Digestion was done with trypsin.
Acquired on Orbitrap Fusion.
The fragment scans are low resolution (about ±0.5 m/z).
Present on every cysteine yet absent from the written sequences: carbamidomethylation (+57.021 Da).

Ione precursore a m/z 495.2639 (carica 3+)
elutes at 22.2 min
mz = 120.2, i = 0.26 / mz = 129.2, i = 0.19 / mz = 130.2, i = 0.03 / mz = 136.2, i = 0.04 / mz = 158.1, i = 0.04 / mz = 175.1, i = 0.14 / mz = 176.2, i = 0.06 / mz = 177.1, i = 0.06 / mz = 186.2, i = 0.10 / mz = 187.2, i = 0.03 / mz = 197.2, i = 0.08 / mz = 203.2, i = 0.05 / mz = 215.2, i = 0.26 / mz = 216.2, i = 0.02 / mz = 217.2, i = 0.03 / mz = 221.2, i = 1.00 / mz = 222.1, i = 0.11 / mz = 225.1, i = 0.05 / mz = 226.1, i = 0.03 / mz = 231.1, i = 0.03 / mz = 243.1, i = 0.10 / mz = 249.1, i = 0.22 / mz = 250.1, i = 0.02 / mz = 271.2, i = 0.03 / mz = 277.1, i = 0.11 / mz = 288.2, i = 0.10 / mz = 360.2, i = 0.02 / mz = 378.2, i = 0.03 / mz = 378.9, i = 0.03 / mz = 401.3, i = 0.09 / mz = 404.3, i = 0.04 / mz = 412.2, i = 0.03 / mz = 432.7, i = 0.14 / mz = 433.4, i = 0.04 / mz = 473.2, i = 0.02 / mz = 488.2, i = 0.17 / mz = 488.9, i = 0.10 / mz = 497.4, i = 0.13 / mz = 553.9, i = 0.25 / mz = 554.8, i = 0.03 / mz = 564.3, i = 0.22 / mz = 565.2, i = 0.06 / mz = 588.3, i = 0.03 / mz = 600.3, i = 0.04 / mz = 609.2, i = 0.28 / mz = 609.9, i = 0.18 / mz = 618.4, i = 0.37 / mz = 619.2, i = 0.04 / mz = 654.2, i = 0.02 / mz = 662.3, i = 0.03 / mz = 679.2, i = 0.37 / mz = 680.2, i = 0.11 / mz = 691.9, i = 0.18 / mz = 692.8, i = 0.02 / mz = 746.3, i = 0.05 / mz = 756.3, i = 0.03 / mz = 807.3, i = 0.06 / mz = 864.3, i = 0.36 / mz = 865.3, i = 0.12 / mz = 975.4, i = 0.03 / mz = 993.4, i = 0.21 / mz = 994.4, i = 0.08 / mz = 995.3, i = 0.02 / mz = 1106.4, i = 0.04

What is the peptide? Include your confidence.
TFELEGKDYILR [0.99]

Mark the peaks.
120.2 (Imm-F) | 136.2 (Imm-Y) | 175.1 (y1) | 221.2 (a2) | 249.1 (b2) | 271.2 (y2-NH3) | 288.2 (y2) | 378.2 (b3) | 401.3 (y3) | 404.3 (y6(2+)) | 432.7 (y7(2+)) | 473.2 (b4-H2O) | 488.2 (y8-H2O(2+)) | 497.4 (y8(2+)) | 553.9 (y9(2+)) | 564.3 (y4) | 565.2 (y4 M+1) | 609.2 (y10-H2O(2+)) | 618.4 (y10(2+)) | 662.3 (y5-NH3) | 679.2 (y5) | 680.2 (y5 M+1) | 691.9 (y11(2+)) | 807.3 (y6) | 864.3 (y7) | 865.3 (y7 M+1) | 993.4 (y8) | 994.4 (y8 M+1) | 1106.4 (y9)